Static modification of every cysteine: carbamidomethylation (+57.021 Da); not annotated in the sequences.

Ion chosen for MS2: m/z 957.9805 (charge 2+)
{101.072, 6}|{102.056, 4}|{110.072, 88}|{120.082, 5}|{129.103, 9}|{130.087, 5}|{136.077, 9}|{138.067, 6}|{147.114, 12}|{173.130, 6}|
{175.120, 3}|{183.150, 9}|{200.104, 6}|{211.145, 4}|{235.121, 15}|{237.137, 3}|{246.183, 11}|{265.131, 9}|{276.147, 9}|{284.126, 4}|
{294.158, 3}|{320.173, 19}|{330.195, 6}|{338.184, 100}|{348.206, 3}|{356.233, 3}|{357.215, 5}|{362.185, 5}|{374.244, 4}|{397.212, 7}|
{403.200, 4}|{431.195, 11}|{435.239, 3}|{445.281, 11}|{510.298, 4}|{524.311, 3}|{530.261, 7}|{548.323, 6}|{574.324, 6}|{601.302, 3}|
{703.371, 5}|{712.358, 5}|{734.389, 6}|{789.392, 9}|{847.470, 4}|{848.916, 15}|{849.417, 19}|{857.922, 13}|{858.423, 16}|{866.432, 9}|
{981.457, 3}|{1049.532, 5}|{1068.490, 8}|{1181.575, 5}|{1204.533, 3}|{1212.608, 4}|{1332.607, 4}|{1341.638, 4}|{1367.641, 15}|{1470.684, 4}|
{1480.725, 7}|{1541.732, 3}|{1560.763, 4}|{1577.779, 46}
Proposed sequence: TVHPIGEISDYEEAQVK [0.99]
PTMs: none
Chemical formula: C84H131N21O30
Precursor mass error: +4.9 ppm
Explained intensity: 86%
Cleavages seen: 14 of 16
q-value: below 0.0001
Protein: Malate dehydrogenase (MDH1-1, Q5AMP4)
Location: 295-311
Organism: Candida albicans
Residues the ladder does not order: T1-V2, G6-E7
Assignments: b3 338.18; imm(H) 110.07; y14 1577.78; b3-18 320.17; y15-17^2 849.42; y15^2 isotope 858.42; y12 1367.64; y15-18^2 848.92; HP internal 235.12; y15^2 857.92; y1 147.11; y2 246.18; y4 445.28; y1-18 129.10; y14^2 789.39; y7 866.43; PI-28 internal 183.15; imm(Y) 136.08; y9 1068.49; y13 1480.73; PIGE internal 397.21; y5 574.32; b7 734.39; a2 173.13; AQ internal 200.10; b5 548.32; imm(Q) 101.07; y1-17 130.09; y10 1181.58; y3-17 357.22; b10 1049.53; y6 703.37; PI internal 211.15; b12 1341.64; y14-17 1560.76; b8 847.47; imm(E) 102.06; y3 374.24; b13 1470.68; PIGEI internal 510.30; b11 1212.61; b14 1541.73; VH internal 237.14; b4 435.24; HPI internal 348.21; y8 981.46; y3-18 356.23

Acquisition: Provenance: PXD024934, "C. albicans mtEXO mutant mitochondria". Taxonomy: Candida albicans. The sample: material: isolated mitochondria; extract: FASP trypsin digest. The sample was digested using trypsin. Instrument: LTQ Orbitrap Elite; fragmentation: HCD.